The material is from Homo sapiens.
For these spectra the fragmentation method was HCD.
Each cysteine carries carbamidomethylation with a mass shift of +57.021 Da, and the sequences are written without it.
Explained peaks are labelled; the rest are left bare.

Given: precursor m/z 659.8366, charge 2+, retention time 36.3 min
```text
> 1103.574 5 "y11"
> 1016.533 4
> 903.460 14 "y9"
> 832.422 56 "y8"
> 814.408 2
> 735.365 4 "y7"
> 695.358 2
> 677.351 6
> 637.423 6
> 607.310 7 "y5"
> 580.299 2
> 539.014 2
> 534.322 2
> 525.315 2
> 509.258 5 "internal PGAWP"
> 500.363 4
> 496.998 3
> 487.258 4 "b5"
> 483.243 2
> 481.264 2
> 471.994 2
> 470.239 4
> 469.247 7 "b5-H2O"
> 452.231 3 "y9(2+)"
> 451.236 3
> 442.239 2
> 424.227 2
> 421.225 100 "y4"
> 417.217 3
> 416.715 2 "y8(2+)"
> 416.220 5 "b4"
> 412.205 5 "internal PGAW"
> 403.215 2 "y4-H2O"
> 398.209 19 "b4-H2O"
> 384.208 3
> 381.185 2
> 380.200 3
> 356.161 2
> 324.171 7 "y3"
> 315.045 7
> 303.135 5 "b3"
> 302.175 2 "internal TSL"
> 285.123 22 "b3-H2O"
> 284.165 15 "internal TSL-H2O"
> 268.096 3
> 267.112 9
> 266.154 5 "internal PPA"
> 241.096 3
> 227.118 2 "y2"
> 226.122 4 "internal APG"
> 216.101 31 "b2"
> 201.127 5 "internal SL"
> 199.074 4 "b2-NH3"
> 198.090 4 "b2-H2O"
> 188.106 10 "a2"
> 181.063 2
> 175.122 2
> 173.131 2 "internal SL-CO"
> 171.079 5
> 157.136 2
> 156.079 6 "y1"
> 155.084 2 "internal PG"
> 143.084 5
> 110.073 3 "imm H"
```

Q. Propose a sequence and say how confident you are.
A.
#1 NTSLAPGAWPPAH	confident

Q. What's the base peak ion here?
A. The ion y4 accounts for m/z 421.225: the last 4 residues (PPAH), charge 1+.

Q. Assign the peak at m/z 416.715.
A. For m/z 416.715, the assignment is y8(2+): the last 8 residues (PGAWPPAH), charge 2+.